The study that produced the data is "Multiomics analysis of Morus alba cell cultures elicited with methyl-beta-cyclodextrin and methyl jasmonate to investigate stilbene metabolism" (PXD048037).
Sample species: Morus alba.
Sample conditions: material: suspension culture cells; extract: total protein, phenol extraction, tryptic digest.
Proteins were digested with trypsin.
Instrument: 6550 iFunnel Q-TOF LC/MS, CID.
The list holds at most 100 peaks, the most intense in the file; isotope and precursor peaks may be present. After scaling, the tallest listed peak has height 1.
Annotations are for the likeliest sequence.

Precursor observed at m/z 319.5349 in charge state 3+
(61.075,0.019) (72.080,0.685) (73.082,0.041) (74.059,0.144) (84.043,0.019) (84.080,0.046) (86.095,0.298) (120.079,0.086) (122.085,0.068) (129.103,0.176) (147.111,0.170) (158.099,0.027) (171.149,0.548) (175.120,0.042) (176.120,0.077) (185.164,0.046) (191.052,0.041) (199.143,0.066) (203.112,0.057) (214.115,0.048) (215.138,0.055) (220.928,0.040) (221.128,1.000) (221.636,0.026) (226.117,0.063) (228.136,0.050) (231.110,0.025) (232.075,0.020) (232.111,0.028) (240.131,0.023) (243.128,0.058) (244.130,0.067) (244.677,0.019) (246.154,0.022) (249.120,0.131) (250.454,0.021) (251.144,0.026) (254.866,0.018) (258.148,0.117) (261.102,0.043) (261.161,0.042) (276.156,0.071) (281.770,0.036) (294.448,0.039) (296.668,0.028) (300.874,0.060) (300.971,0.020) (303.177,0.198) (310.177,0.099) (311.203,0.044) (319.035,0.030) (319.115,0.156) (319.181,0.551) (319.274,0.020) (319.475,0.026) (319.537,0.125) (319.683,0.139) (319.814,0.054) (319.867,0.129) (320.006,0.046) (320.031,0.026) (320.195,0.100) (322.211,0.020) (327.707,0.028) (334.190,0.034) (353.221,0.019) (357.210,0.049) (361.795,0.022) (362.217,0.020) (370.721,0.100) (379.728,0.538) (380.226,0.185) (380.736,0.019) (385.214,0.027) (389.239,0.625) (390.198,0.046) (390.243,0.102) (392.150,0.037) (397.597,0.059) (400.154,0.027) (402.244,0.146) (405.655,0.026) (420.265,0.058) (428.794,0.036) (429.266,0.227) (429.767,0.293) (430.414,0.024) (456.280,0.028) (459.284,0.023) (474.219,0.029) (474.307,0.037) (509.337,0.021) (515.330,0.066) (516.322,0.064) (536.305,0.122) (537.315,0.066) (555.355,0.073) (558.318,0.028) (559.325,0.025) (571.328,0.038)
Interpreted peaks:
175.12  y1 +R
246.15  y2 +A
303.18  y3 +G
402.24  y4 +V
515.33  y5 +L
322.21  y6^2+ +K
379.73  y7^2+ +D
429.27  y8^2+ +V
199.14  b2 +VV
221.64  b4^2+ +DK
555.36  b5 +L
327.71  b6^2+ +V
385.21  y4-NH3
370.72  y7-H2O^2+
420.27  y8-H2O^2+
171.15  a2
228.14  internal VGA
357.21  internal DKL
456.28  internal VDKL
72.08  Imm-V
84.08  Imm-K-NH3
86.10  Imm-L/I
73.08  Imm-V isotope
380.23  y7^2+ isotope
Possible peptides:
1) VVDKLVGAR - 0.99
Modified residues: none | Chemical formula: C42H77N13O12 | Calculated monoisotopic mass: 955.5815 Da | Cleavages seen: 8 of 8 | Neutral mass: 955.583 Da